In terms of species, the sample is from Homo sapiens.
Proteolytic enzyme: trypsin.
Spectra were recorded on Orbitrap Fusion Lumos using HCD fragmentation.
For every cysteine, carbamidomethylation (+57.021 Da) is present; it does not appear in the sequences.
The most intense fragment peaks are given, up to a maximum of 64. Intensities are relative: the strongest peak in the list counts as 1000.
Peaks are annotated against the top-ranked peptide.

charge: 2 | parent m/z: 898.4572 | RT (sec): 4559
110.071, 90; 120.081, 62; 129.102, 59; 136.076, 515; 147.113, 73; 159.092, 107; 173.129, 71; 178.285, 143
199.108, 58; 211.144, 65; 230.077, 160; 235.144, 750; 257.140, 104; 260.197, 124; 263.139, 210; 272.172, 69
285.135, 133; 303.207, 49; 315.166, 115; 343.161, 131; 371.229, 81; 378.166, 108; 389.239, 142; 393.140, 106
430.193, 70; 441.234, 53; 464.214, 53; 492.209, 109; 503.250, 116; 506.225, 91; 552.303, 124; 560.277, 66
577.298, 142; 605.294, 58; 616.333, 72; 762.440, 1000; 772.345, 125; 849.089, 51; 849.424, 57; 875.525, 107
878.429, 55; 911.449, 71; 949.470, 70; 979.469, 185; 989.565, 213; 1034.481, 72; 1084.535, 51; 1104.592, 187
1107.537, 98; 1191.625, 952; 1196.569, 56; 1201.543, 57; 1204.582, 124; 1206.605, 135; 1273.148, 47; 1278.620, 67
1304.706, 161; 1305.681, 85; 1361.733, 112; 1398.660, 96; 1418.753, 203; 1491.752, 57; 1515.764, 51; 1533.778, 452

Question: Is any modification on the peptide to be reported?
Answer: No reportable modification.

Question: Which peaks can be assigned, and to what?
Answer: 147.113 (y1), 260.197 (y2), 389.239 (y3), 552.303 (y4), 762.440 (y6), 875.525 (y7), 989.565 (y8), 1104.592 (y9), 1191.625 (y10), 1304.706 (y11), 1361.733 (y12), 1418.753 (y13), 1533.778 (y14), 263.139 (b2), 378.166 (b3), 492.209 (b5), 605.294 (b6), 1034.481 (b10), 129.102 (y1-H2O), 371.229 (y3-H2O), 1515.764 (y14-H2O), 235.144 (a2), 464.214 (a5), 577.298 (a6), 211.144 (internal-LP), 230.077 (internal-DN), 315.166 (internal-GGIS), 343.161 (internal-DNL), 430.193 (internal-ISDN), 503.250 (internal-PLYE), 616.333 (internal-PLYEL), 136.076 (imm Y)

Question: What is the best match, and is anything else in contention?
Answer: {"YVDGGISDNLPLYELK": 0.99}

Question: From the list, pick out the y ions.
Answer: y1, y2, y3, y4, y6, y7, y8, y9, y10, y11, y12, y13 and y14.

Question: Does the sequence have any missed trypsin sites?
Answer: None were missed.

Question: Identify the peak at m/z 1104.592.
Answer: That's y9 at m/z 1104.592, in other words the last 9 residues (DNLPLYELK), charge 1+.

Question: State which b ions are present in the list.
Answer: b2, b3, b5, b6 and b10.